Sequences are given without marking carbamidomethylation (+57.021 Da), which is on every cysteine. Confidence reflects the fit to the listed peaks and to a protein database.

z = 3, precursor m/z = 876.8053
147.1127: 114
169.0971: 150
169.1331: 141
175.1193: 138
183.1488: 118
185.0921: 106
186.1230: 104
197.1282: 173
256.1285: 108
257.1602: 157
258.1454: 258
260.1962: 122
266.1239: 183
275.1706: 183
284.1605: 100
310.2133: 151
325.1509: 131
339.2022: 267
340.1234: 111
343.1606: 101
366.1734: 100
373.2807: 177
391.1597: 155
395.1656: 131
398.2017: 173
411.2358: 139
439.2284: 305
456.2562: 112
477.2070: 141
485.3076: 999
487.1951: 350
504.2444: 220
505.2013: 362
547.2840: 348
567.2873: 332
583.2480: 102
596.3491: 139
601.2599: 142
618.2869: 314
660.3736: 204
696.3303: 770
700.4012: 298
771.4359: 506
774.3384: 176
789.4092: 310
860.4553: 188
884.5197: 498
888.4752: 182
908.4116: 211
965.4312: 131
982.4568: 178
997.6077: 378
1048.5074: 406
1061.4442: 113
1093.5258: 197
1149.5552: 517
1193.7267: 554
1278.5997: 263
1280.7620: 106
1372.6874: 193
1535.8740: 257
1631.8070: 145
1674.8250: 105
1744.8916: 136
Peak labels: 147.1127 = y1 +K, 275.1706 = y2 +Q, 485.3076 = y4 +PI, 700.4012 = y6 +SQ, 771.4359 = y7 +A, 884.5197 = y8 +L, 997.6077 = y9 +I, 1193.7267 = y11 +PV, 1280.7620 = y12 +S, 1535.8740 = y15 +PAS, 439.2284 = b4, 567.2873 = b5 +Q, 696.3303 = b6 +E, 908.4116 = b8 +PD, 965.4312 = b9 +G, 1093.5258 = b10 +K, 1631.8070 = b16, 1744.8916 = b17 +I, 257.1602 = y2-H2O, 258.1454 = y2-NH3, 185.0921 = b2-H2O, 284.1605 = b3-H2O, 411.2358 = a4, 169.0971 = internal-PA, 169.1331 = internal-PV-CO, 186.1230 = internal-GK, 197.1282 = internal-PV, 256.1285 = internal-PAS, 266.1239 = internal-HQ, 310.2133 = internal-PVI, 339.2022 = internal-QPI, 343.1606 = internal-PASS, 395.1656 = internal-HQE, 398.2017 = internal-PDGK
Peptide candidates:
1) TTVHQEPDGKPASSPVILASQPIQK: 0.99
Matched intensity: 58%
Cleavages seen: 15 of 24
Order taken from the database: T1-H4, P7-D8, P11-S13, P15-V16, S20-Q21, P22-I23

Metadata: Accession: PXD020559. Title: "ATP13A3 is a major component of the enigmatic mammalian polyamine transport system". The sample material stems from Cricetulus griseus. Recorded for this sample: strain: CHO cells; material: cells; extract: membrane fraction. For digestion, trypsin was used. Instrument: Q Exactive HF. Where isotope peaks gave a fragment's charge, it was converted to its singly charged m/z.